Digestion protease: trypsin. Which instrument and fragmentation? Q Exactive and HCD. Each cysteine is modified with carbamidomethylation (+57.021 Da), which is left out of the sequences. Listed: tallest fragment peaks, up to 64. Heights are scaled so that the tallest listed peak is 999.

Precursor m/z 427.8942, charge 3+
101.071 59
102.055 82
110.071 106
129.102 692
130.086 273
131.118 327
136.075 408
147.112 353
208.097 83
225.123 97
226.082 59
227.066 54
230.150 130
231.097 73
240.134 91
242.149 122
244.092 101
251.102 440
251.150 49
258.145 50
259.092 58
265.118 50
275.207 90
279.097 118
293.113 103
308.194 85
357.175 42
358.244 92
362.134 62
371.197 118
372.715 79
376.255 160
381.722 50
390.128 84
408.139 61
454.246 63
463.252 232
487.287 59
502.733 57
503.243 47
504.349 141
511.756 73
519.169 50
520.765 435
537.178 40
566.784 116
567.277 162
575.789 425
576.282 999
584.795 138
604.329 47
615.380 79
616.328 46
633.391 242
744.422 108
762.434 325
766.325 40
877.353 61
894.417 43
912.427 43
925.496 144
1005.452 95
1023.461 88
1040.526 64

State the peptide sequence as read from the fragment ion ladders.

At charge 3+, a precursor m/z of 427.8942 gives a neutral mass of 1280.661 Da.

y-ion ladder, read starting at the C-terminus, from H2O plus a proton (19.018):
y1 147.112: +128.094 = K
y2 275.207: +128.095 = K
y3 376.255: +101.048 = T
y4 504.349: +128.094 = K
y5 633.391: +129.042 = E
y6 762.434: +129.043 = E
y7 925.496: +163.062 = Y
y8 1040.526: +115.030 = D
Remainder from the last y ion to MH+: 241.14 = possibly L/I + Q (order not shown)

b series, read from the N-terminus, beginning at a proton (1.007):
b2 242.149: +241.142 = possibly L/I + Q (order not shown)
b3 357.175: +115.026 = D

Putting the steps together: (241.142 Da)DYEEKTKK. This is not a full sequence.

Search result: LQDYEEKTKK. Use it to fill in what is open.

241.142 Da is LQ, whose residues add up to 241.143.
Peptide mass: 1280.661 Da (calculated).

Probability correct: 0.99
Matched peaks:
576.282 → y9-NH3^2
129.102 → y1-H2O
251.102 → int. DY-CO
520.765 → y8^2
575.789 → y9-H2O^2
136.075 → immonium Y
147.112 → y1
762.434 → y6
130.086 → y1-NH3
633.391 → y5
463.252 → y7^2
376.255 → y3
925.496 → y7
504.349 → y4
584.795 → y9^2
230.150 → int. KT
242.149 → b2
279.097 → int. DY
744.422 → y6-H2O
293.113 → int. YE
244.092 → int. QD
225.123 → b2-NH3
358.244 → y3-H2O
240.134 → int. EK-H2O
275.207 → y2
308.194 → y5-H2O^2
390.128 → int. DYE-H2O
102.055 → immonium E
615.380 → y5-H2O
372.715 → y6-H2O^2
231.097 → int. EE-CO
511.756 → y8-H2O^2
1040.526 → y8
454.246 → y7-H2O^2
408.139 → int. DYE
487.287 → int. EKTK
101.071 → immonium Q
259.092 → int. EE
258.145 → int. EK
381.722 → y6^2
265.118 → int. YE-CO
357.175 → b3
537.178 → int. DYEE